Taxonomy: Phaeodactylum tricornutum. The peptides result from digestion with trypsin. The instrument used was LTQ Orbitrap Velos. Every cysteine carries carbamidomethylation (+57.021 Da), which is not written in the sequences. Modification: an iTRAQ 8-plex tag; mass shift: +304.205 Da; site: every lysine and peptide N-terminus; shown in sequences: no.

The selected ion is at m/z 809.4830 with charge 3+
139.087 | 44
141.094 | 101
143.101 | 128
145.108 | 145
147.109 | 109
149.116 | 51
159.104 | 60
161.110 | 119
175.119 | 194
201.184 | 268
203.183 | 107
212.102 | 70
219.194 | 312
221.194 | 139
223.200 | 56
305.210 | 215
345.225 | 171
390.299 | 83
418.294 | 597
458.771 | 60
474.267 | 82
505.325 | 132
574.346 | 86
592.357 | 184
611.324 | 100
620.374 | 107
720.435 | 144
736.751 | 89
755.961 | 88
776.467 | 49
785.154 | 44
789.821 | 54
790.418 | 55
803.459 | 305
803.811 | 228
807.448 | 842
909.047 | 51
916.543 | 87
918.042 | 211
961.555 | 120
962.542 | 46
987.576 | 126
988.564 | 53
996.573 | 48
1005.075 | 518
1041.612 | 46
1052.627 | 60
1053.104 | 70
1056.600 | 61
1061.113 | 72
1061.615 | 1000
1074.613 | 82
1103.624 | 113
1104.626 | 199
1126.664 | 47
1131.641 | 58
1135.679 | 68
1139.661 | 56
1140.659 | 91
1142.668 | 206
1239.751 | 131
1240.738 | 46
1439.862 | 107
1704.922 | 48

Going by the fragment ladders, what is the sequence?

Precursor neutral mass is 2425.427 Da (m/z 809.4830, charge state 3+).

From a start of water plus a proton (19.018), the y ions read from the C-terminal end:
y1 175.119: +156.101 = R
y3 345.225: +170.106 = a mass that would fit A + V, or G + L/I
y4 474.267: +129.042 = E
y5 611.324: +137.057 = H
y7 807.448: +196.124 = a mass that would fit P + V
y8 1239.751: +432.303 = K(+304.21)
y10 1439.862: +200.111 = a mass that would fit L/I + S, or T + V
Subtract the last y ion from the whole peptide (MH+): 986.57 = residues left unassigned

b series, reading in from the N-terminus, initial value a proton (1.007):
b1 418.294: +417.287 = L/I with the terminal +304.21
b2 505.325: +87.031 = S
b3 592.357: +87.032 = S
b5 803.459: +211.102 = a mass that would fit N + P
b6 916.543: +113.084 = L/I
b7 987.576: +71.033 = A
b8 1074.613: +87.037 = S

b 1074.613 plus y 1239.751 differs from the neutral mass plus two protons by 113.08 = L/I

Putting the steps together: LSS(211.102 Da)LASLK(196.124 Da)HE(170.106 Da)R. This is not a full sequence. Each L may be isoleucine.

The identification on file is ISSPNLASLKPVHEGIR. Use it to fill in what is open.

PN weighs 211.096, for the gap of 211.102.
PV weighs 196.121, for the gap of 196.124.
GI weighs 170.106, for the gap of 170.106.
Whole peptide: calculated 2425.427 Da, measured 2425.427.

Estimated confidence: 99%
Peaks accounted for:
175.119 → y1
212.102 → internal PN
305.210 → tag ion
345.225 → y3
390.299 → a1
418.294 → b1
474.267 → y4
505.325 → b2
574.346 → b3-H2O
592.357 → b3
611.324 → y5
620.374 → y8++
720.435 → y10++
755.961 → y11++
790.418 → y7-NH3
803.459 → b5
803.811 → prec-NH3+++
807.448 → y7
909.047 → y14-H2O++
916.543 → b6
918.042 → y14++
961.555 → y15++
987.576 → b7
996.573 → y16-NH3++
1005.075 → y16++
1041.612 → b14++
1056.600 → b8-H2O
1061.113 → b15-H2O++
1061.615 → b15-NH3++
1074.613 → b8
1126.664 → b16++
1239.751 → y8
1439.862 → y10